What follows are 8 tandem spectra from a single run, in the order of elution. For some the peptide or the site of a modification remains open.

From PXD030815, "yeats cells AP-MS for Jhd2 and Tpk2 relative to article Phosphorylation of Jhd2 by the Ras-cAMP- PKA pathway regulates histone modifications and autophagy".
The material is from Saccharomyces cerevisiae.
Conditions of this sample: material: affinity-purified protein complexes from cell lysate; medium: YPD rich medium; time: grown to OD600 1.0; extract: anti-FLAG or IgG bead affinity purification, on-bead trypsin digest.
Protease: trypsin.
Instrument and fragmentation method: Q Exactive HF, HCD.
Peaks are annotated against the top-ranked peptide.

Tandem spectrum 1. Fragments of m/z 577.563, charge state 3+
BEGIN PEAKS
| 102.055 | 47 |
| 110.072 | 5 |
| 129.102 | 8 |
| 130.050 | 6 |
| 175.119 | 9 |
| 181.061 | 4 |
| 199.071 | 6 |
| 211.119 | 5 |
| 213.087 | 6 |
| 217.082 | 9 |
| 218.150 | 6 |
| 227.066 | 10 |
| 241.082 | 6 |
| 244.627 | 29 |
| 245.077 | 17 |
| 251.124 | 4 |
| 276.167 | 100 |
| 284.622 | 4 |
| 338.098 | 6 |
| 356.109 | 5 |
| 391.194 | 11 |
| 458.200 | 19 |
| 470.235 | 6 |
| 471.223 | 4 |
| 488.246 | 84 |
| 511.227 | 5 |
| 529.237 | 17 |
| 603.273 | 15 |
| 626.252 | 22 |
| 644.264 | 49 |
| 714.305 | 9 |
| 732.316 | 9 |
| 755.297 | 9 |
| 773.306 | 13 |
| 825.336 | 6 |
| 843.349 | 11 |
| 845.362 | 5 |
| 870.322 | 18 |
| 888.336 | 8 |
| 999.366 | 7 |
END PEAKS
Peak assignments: 175.12 y1 +R, 276.17 y2 +T, 391.19 y3 +D, 488.25 y4 +P, 244.63 y4^2, 603.27 y5 +D, 732.32 y6 +E, 458.20 b4, 529.24 b5 +A, 644.26 b6 +D, 773.31 b7 +E, 870.32 b8 +D(-h2o), 999.37 b9 +E, 470.24 y4-18, 471.22 y4-17, 714.31 y6-18, 843.35 y7-18, 211.12 b2-17, 511.23 b5-18, 626.25 b6-18, 755.30 b7-18, 199.07 int. ED(-h2o)-28, 213.09 int. DP, 217.08 int. DT, 227.07 int. ED(-h2o), 245.08 int. DE, 338.10 int. ED(-h2o)E-18, 356.11 int. ED(-h2o)E, 102.06 immonium E
Matches:
1) ARDDADED(-h2o)EEDPDTR [0.55]
2) ARDDADEDE(-h2o)EDPDTR [0.25]
3) ARDDAD(-h2o)EDEEDPDTR [0.05]
Too few site-determining ions to place the modification firmly.
Neutral mass: 1729.667 Da

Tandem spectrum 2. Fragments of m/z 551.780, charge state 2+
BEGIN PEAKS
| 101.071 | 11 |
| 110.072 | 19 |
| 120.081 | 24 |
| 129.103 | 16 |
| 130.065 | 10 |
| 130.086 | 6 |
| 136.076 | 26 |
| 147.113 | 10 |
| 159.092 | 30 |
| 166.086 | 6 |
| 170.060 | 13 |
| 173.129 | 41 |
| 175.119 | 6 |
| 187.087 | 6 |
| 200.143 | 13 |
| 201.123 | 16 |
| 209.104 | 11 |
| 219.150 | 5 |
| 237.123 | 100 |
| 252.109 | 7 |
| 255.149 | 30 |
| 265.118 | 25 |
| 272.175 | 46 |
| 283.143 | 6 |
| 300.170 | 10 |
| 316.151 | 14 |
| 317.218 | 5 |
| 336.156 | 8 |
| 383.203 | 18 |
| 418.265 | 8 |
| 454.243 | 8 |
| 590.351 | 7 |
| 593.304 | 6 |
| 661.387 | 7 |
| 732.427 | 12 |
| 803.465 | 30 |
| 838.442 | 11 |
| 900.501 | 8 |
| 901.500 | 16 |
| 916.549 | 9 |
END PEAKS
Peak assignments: 383.20 y3 +HNI, 454.24 y4 +A, 838.44 y8, 265.12 b2 +TY, 336.16 b3 +A, 237.12 a2, 110.07 immonium H, 136.08 immonium Y
Matches:
1) TYAAEIAHNI [0.65]
Neutral mass: 1101.545 Da

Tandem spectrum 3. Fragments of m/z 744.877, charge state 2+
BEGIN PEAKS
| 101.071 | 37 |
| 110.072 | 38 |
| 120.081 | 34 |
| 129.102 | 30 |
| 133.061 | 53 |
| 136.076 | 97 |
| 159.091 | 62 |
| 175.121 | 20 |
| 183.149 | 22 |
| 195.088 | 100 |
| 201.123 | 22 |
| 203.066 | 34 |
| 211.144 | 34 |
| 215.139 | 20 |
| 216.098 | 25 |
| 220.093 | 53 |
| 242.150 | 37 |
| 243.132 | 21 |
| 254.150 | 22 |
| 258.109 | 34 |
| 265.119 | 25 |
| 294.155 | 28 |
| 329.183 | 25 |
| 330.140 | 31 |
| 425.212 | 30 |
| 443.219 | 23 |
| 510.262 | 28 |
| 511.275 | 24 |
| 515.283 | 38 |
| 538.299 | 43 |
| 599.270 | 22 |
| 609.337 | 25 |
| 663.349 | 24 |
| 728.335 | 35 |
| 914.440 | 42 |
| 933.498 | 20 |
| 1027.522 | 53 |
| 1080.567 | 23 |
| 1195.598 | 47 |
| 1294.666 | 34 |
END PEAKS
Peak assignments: 175.12 y1 +R, 933.50 y9, 1080.57 y10 +F, 1195.60 y11 +D, 1294.67 y12 +V, 195.09 b2 +GH, 294.16 b3 +V, 110.07 immonium H, 120.08 immonium F
Matches:
1) GHVDFSSEVTAALR [0.85]
Formula: C64H101N19O22
Intensity explained: 24%
Cleavages seen: 5 of 13
Neutral mass: 1487.739 Da
Cleavage: one end was not made by the enzyme
Residues whose order the peaks leave open: G1-H2, S6-L13

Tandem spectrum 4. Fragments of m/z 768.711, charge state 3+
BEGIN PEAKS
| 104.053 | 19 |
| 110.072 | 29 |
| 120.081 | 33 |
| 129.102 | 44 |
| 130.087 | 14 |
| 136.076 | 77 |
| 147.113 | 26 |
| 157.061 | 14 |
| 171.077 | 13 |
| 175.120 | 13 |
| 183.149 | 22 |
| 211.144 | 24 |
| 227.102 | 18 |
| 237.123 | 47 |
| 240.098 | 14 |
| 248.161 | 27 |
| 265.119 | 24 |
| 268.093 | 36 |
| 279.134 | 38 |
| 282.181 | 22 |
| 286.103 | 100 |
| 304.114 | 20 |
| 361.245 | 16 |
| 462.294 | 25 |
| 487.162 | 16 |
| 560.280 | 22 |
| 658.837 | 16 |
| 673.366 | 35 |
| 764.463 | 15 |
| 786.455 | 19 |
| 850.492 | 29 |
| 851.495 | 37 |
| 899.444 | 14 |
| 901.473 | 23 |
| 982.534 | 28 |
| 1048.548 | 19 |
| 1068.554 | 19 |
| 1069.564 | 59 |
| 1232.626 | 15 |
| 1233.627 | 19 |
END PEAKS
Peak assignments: 175.12 y1 +R, 560.28 y4 +QQE, 673.37 y5 +L, 786.46 y6 +I, 901.47 y7 +D, 1048.55 y8 +F, 899.44 b9, 104.05 immonium M, 120.08 immonium F
Matches:
1) VSKPVSEGDPEMFDILQQER [0.90]
Formula: C99H158N26O35S
Intensity explained: 18%
Cleavages seen: 7 of 19
Neutral mass: 2303.111 Da
Cleavage: one end was not made by the enzyme
Residues whose order the peaks leave open: V1-D9, P10-M12, Q17-E19

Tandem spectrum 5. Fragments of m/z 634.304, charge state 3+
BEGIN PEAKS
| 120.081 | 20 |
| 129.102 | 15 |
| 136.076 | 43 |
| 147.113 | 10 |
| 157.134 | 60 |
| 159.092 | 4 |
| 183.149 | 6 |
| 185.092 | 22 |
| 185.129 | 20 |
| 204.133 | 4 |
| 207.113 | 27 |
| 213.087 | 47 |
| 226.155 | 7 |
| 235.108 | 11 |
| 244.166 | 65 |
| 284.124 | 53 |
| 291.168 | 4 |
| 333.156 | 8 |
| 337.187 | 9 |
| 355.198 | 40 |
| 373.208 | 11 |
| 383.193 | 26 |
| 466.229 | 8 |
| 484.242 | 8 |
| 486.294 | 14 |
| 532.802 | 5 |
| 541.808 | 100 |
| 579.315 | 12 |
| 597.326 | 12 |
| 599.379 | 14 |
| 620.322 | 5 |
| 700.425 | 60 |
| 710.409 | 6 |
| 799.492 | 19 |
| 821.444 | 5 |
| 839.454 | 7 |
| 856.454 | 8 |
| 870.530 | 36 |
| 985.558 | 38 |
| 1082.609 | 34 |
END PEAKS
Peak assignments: 147.11 y1 +K, 204.13 y2 +G, 291.17 y3 +S, 620.32 y6 +TDL, 856.45 y8 +HV, 235.11 b2 +YA, 129.10 y1-18, 207.11 a2, 120.08 immonium F, 136.08 immonium Y
Matches:
1) YASFNDTFVHVTDLSGK [0.75]
Neutral mass: 1899.890 Da

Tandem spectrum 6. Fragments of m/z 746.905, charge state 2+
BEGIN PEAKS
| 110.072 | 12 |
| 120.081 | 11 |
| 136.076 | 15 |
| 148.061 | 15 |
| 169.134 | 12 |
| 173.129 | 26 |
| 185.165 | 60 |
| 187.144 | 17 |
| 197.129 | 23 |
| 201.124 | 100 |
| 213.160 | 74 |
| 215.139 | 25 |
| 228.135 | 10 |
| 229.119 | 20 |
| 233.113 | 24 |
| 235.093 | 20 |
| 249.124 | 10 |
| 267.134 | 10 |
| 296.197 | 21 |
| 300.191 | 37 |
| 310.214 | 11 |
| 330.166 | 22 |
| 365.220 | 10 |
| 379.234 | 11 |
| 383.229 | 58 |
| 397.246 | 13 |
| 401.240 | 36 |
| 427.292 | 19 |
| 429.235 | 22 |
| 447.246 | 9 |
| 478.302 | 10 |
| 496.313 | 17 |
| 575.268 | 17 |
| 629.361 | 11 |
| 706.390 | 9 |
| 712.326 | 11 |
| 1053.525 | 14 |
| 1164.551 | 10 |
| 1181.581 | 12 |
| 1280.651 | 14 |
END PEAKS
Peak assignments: 148.06 y1 +E, 235.09 y2 +S, 575.27 y6, 712.33 y7 +H, 1053.53 y10 +DLL, 1181.58 y11 +Q, 1280.65 y12 +V, 213.16 b2 +VL, 1164.55 y11-17, 185.17 a2, 110.07 immonium H
Matches:
1) VLVQDLLHPTAASE [0.99]
Formula: C66H109N17O22
Intensity explained: 29%
Cleavages seen: 7 of 13
Neutral mass: 1491.795 Da
Cleavage: one end was not made by the enzyme
Residues whose order the peaks leave open: V1-L2, D5-L7, P9-A12

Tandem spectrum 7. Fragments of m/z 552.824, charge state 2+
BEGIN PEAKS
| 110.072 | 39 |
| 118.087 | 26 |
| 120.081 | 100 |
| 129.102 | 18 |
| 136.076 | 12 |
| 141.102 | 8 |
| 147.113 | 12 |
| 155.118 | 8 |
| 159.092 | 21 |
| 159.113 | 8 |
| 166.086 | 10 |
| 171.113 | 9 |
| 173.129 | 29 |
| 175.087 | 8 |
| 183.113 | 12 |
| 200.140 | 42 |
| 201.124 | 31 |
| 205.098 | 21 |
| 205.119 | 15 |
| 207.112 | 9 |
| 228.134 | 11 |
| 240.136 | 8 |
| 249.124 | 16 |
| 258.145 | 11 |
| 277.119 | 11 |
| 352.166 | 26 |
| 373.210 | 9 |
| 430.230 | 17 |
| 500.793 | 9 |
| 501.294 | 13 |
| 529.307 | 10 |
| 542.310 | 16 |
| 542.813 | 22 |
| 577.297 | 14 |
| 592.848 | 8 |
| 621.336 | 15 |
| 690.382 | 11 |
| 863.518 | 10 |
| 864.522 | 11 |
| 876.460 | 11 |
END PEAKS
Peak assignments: 621.34 y5, 171.11 b2 +IG, 258.15 b3 +S, 240.14 b3-18, 120.08 immonium F
Matches:
1) IGSLIGLEFR [0.50]
Neutral mass: 1103.633 Da

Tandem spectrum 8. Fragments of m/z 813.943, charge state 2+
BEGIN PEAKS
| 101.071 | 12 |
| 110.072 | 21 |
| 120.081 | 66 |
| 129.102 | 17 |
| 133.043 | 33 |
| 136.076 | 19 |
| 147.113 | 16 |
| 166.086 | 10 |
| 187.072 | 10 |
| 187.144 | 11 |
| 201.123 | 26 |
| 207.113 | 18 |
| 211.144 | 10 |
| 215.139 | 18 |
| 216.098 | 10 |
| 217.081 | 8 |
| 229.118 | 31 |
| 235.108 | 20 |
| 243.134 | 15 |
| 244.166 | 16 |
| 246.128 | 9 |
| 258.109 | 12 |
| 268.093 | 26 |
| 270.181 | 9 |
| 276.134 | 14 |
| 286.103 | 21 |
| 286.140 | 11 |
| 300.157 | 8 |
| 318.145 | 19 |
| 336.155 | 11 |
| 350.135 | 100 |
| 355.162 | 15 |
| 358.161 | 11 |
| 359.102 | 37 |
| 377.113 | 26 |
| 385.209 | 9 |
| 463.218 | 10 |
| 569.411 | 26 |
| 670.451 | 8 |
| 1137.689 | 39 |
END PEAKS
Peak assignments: 147.11 y1 +K, 670.45 y6, 1137.69 y10, 217.08 b2 +DT, 377.11 b3 +C(cam), 129.10 y1-18, 359.10 b3-18, 101.07 immonium Q, 133.04 immonium C(cam)
Matches:
1) DTC(cam)LPEQLTPLLVK [0.90]
Formula: C72H123N17O23S
Intensity explained: 24%
Cleavages seen: 5 of 13
Neutral mass: 1625.871 Da
Cleavage: one end was not made by the enzyme
Residues whose order the peaks leave open: D1-T2, P5-L8, T9-V13